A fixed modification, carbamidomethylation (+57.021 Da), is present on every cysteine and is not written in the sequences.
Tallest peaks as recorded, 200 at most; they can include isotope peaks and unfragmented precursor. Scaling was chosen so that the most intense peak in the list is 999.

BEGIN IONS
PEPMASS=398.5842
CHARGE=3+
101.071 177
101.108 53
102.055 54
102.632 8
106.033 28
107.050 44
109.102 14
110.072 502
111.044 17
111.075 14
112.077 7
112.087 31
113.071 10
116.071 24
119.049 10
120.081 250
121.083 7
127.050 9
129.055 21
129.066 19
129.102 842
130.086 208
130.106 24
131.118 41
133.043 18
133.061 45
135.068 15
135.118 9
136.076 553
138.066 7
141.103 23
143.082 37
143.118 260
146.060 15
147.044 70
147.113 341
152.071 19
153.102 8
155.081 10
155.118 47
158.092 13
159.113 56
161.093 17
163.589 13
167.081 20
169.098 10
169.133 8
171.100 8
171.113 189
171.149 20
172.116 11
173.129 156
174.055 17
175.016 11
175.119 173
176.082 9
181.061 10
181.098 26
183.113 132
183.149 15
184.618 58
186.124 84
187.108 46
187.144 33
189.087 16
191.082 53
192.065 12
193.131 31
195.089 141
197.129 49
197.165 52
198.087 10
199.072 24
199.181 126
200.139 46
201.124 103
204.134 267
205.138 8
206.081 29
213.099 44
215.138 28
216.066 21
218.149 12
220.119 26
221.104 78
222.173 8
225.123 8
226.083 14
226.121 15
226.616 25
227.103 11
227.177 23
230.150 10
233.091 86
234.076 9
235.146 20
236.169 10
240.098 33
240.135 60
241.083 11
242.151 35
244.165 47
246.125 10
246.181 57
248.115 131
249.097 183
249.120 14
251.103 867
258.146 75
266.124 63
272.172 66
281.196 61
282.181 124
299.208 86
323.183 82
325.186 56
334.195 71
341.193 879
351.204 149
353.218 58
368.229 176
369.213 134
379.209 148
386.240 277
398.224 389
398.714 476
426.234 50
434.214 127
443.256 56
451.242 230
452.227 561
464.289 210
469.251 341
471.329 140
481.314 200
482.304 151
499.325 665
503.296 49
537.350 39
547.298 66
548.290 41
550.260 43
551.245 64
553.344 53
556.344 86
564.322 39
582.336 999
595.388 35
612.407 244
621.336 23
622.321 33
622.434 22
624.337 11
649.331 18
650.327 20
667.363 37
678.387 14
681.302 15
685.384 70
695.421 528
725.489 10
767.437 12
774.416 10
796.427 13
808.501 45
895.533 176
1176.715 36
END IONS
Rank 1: KAVSILLQHGK
Reliability: 99%
Modifications: none; Molecular formula: C54H96N16O14; Calculated monoisotopic mass: 1192.7292 Da; Precursor mass error: +1.3 ppm; Share of listed intensity explained: 61%; Backbone bonds with an ion: 9 of 10; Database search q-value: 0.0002; Protein match: T-complex protein 1 subunit alpha (Tb11.01.8510, Q381B0); Neutral mass: 1192.731 Da; Order taken from the database: K1-A2
Assigned peaks: Q immonium 101.071 | a1 101.108 | H immonium 110.072 | H immonium+i 111.075 | y1-H2O 129.102 | y1-NH3 130.086 | y1-H2O+i 130.106 | b3-H2O(2+) 141.103 | AV-CO internal 143.118 | y1 147.113 | y3(2+) 171.100 | AV internal 171.113 | AV internal+i 172.116 | SI-CO internal 173.129 | b2-NH3 183.113 | b4-H2O(2+) 184.618 | y2-H2O 186.124 | y2-NH3 187.108 | HG internal 195.089 | IL-CO internal 199.181 | b2 200.139 | SI internal 201.124 | y2 204.134 | y2+i 205.138 | y4-NH3(2+) 226.616 | IL internal 227.177 | AVS-H2O internal 240.135 | LQ internal 242.151 | AVS internal 258.146 | QH internal 266.124 | b3-H2O 281.196 | b3-NH3 282.181 | b3 299.208 | y3-H2O 323.183 | y3 341.193 | b4-H2O 368.229 | b4-NH3 369.213 | LQH internal 379.209 | b4 386.240 | y4-H2O 451.242 | y4-NH3 452.227 | y4 469.251 | a5 471.329 | b5-H2O 481.314 | b5 499.325 | y5 582.336 | b6 612.407 | y6-NH3 678.387 | y6 695.421 | b7 725.489 | y7 808.501 | y8 895.533

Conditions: Sample organism: Trypanosoma brucei. The peptides result from digestion with trypsin. The peptides were measured on Q Exactive. Note that fragments of known charge are reported as if singly charged.